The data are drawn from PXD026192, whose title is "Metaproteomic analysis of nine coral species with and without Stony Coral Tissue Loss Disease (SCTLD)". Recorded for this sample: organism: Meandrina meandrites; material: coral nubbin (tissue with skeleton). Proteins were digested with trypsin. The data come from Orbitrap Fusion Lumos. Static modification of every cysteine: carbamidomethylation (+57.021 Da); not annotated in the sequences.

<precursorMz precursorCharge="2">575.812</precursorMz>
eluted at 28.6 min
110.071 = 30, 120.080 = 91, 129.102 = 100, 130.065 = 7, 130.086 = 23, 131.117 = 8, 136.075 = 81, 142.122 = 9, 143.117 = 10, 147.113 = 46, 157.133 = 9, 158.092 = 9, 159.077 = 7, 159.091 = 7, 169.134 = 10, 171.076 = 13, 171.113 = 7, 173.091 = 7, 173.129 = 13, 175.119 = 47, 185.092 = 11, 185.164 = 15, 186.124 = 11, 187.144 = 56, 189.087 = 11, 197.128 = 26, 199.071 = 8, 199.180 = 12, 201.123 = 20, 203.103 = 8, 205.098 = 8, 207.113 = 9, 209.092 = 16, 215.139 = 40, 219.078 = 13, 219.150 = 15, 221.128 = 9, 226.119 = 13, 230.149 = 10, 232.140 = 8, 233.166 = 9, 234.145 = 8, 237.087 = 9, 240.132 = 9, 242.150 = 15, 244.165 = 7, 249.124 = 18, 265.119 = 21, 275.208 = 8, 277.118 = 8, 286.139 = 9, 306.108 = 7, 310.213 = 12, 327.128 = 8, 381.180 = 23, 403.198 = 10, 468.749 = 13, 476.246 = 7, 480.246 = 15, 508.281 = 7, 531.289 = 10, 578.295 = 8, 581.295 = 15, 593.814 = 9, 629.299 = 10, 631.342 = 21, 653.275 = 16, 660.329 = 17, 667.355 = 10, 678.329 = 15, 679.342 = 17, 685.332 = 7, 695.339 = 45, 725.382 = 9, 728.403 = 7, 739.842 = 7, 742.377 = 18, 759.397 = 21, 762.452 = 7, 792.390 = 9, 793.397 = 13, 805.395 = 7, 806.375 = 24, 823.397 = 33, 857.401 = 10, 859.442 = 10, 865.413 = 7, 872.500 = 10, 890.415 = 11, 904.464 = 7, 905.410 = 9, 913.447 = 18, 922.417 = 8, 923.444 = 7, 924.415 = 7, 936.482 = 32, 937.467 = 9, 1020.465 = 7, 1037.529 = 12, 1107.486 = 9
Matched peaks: 147.11 (y1 +K) | 234.15 (y2 +S) | 381.18 (y3 +M(+15.99)) | 480.25 (y4 +V) | 581.30 (y5 +T) | 695.34 (y6 +N) | 823.40 (y7 +Q) | 936.48 (y8 +L) | 468.75 (y8++) | 1037.53 (y9 +T) | 215.14 (b2 +LT) | 129.10 (y1-H2O) | 130.09 (y1-NH3) | 631.34 (y6-CH4SO) | 759.40 (y7-CH4SO) | 806.38 (y7-NH3) | 403.20 (y7-H2O++) | 197.13 (b2-H2O) | 310.21 (b3-H2O) | 187.14 (a2)
Assignment: LTLQNTVM(+15.99)SK (0.99)
Modified residues: oxidation on M8
Chemical formula: C48H87N13O17S
Calculated mass: 1149.6064 Da
Bonds covered: 9 of 9
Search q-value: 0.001
Order not shown by the fragments: none